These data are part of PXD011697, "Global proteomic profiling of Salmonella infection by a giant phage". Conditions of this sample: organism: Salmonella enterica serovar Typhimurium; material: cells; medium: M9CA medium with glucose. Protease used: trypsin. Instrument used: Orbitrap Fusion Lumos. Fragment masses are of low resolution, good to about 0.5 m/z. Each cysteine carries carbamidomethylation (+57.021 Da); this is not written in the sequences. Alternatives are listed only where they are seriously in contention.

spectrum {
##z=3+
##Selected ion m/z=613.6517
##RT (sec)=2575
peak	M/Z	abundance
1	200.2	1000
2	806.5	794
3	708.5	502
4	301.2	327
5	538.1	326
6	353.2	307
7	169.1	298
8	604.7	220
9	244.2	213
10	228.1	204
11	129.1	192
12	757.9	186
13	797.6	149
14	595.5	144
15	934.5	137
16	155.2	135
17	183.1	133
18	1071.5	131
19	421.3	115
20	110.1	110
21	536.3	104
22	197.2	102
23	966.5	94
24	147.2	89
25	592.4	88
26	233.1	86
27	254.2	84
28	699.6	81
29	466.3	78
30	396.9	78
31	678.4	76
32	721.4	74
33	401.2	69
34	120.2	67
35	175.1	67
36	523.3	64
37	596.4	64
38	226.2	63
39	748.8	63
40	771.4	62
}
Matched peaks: 147.2 y1 +K; 301.2 y3 +PG; 592.4 y5 +M[Dioxidation]K; 721.4 y6 +E; 934.5 y8 +NV; 1071.5 y9 +H; 536.3 y9++; 708.5 y13++; 757.9 y14++ +V; 806.5 y15++ +P; 538.1 y15+++; 228.1 b2 +NI; 129.1 y1-H2O; 699.6 y13-H2O++; 748.8 y14-H2O++; 797.6 y15-H2O++; 200.2 a2; 110.1 immonium H
Peptide call: NIPVGSTVHNVEM[Dioxidation]KPGK (confidence 0.85); something else (confidence 0.15)
Error: -1.3 ppm
Bond coverage: 9 of 16
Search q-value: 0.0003
Precursor neutral mass: 1837.933 Da
Order not shown by the fragments: N1-I2, G5-V8, N10-V11, M13-K14, P15-G16